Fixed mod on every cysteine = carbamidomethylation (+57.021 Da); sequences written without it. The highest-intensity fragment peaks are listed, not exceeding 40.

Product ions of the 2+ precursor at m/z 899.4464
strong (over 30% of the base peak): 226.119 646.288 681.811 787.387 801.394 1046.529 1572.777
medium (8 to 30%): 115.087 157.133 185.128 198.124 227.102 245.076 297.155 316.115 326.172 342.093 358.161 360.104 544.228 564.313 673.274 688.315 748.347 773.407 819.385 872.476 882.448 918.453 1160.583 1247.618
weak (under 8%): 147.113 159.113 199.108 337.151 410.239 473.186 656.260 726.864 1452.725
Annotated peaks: 226.12 = b2; 1572.78 = y15; 819.39 = y8; 198.12 = a2; 326.17 = internal PEV; 1247.62 = y12; 918.45 = y9; 1160.58 = y11; 748.35 = y7; 147.11 = y1
Likeliest peptide: PQPEVSLEVASDNGVEK (confidence 90%)
Matched intensity: 35%
Source protein: Interferon-inducible GTPase 5 (IRGC, Q6NXR0)
Organism: Homo sapiens

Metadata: Source species: Homo sapiens. Dissociation method: HCD.